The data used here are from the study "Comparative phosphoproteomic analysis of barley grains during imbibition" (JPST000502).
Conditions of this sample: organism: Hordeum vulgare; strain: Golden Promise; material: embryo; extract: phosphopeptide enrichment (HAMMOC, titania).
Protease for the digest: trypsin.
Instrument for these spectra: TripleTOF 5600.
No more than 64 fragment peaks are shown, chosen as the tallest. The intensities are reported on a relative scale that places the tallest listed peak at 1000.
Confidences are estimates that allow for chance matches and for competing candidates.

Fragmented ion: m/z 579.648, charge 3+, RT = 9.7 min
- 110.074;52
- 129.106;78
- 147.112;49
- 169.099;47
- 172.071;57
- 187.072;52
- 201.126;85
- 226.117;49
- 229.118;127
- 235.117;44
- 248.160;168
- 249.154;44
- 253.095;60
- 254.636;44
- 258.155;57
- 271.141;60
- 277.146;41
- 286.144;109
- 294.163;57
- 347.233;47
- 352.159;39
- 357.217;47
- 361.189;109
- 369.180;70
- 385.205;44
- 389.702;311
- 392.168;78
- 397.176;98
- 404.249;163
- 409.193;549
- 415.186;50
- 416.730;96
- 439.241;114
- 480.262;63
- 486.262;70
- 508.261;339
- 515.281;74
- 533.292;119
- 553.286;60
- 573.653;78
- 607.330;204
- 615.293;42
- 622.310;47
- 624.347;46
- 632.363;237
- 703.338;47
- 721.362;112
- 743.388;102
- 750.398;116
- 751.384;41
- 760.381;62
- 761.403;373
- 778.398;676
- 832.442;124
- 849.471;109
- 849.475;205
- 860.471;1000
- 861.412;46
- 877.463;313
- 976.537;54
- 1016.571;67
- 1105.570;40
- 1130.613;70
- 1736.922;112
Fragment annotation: y1 at 147.11, y2 at 248.16, y3 at 347.23, y4 at 404.25, y5 at 533.29, y6 at 632.36, y7 at 761.40, y8 at 860.47, y10 at 1016.57, y11 at 1130.61, b2 at 294.16, b3 at 409.19, b4 at 508.26, b4^2 at 254.64, b5 at 607.33, b6 at 721.36, b6^2 at 361.19, b7 at 778.40, b7^2 at 389.70, b8 at 877.46, b8^2 at 439.24, b9 at 976.54, b10 at 1105.57, b10^2 at 553.29, y5-H2O at 515.28, y7-H2O at 743.39, b2-NH3 at 277.15, b3-NH3 at 392.17, b7-H2O at 760.38, b9-NH3^2 at 480.26, a7 at 750.40, a8 at 849.47, parent-H2O^3 at 573.65, parent at 1736.92, int(NG) at 172.07, int(EG) at 187.07, int(VE) at 229.12, int(HD) at 253.10, int(VNG) at 271.14, int(HDV) at 352.16, int(GVVE) at 385.21, imm H at 110.07
Likeliest peptide: RHDVVNGVVEVEGVTK
Conf.: 99%
Mods: none
Chemical formula: C74H125N23O25
Calculated monoisotopic mass: 1735.9217 Da
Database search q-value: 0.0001
Observed mass: 1735.922 Da
Order taken from the database: R1-H2